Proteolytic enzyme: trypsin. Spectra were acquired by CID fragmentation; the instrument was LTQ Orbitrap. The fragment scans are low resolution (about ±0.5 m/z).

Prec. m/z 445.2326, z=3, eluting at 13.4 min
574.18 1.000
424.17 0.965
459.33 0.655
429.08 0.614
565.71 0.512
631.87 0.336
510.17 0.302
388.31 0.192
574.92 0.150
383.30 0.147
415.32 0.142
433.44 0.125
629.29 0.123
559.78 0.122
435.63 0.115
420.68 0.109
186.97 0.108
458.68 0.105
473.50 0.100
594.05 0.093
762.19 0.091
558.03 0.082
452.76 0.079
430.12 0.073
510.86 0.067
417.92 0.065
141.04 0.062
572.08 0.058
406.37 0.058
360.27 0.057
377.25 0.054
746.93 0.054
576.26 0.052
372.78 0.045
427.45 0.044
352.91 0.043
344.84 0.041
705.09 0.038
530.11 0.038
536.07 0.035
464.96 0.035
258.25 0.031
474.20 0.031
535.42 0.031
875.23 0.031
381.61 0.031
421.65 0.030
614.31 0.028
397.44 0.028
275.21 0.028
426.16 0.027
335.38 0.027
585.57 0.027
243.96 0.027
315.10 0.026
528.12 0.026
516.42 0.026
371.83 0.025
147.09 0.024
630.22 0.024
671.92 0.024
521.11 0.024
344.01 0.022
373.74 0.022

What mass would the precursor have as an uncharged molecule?
1332.676 Da, the result of (m/z minus 1.00728) times 3.

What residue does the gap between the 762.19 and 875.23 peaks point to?
Observed 113.04, residue mass 113.08, matched to leucine or isoleucine (L/I).

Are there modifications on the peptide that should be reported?
Yes. Modification entry: oxidation on M6.

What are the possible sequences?
ADQDKM[Oxidation]GIALQK [99%]

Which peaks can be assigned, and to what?
147.09 (y1) | 275.21 (y2) | 388.31 (y3) | 459.33 (y4) | 629.29 (y6) | 452.76 (y8++) | 510.17 (y9++) | 574.18 (y10++) | 383.30 (y10+++) | 631.87 (y11++) | 186.97 (b2) | 558.03 (b5) | 705.09 (b6) | 762.19 (b7) | 381.61 (b7++) | 875.23 (b8) | 473.50 (b9++) | 594.05 (b11++) | 429.08 (b8-H2O++) | 630.22 (y6 isotope)